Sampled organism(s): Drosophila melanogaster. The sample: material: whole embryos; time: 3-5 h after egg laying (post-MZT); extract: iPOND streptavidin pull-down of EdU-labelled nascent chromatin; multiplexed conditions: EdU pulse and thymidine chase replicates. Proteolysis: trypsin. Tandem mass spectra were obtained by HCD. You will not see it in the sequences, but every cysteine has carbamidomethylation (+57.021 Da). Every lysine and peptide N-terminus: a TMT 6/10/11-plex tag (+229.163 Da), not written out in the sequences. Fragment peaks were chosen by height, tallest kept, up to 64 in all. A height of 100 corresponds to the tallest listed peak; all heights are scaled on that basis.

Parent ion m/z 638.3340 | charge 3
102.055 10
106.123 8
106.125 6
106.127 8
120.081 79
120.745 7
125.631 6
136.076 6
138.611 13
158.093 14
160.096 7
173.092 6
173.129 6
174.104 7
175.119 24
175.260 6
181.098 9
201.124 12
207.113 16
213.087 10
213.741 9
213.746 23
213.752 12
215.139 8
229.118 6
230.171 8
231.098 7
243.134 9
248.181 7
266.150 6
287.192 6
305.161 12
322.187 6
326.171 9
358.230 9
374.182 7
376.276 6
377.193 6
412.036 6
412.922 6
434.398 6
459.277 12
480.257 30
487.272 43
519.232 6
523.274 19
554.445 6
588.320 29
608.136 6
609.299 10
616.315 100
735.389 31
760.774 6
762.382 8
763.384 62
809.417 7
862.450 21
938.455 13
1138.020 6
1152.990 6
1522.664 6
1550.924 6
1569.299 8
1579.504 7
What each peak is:
* 102.06 = E immonium
* 120.08 = F immonium
* 158.09 = y1-NH3
* 173.13 = int. TV-CO
* 175.12 = y1
* 201.12 = int. TV
* 213.09 = int. ET-H2O
* 215.14 = int. IE-CO
* 229.12 = int. VE
* 230.17 = tag ion
* 231.10 = int. ET
* 243.13 = int. IE
* 287.19 = b1
* 305.16 = y2-NH3
* 322.19 = y2
* 358.23 = b2
* 459.28 = a3
* 480.26 = y4
* 487.27 = b3
* 588.32 = a4
* 609.30 = y5
* 616.32 = b4
* 735.39 = a5
* 763.38 = b5
* 809.42 = y7
* 862.45 = b6
* 938.46 = y8
Plausible peptides:
1. GAEEFVIETVEASFR 99%
Mods: only the fixed ones | Elemental formula: C83[13C]4H134N19[15N]O28 | Mass error: +1.1 ppm | Intensity explained: 66% | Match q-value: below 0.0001 | Protein: Translocon-associated protein subunit alpha (l(1)G0320, Q9W335) | Position in protein: 103-117 | Observed mass: 1911.980 Da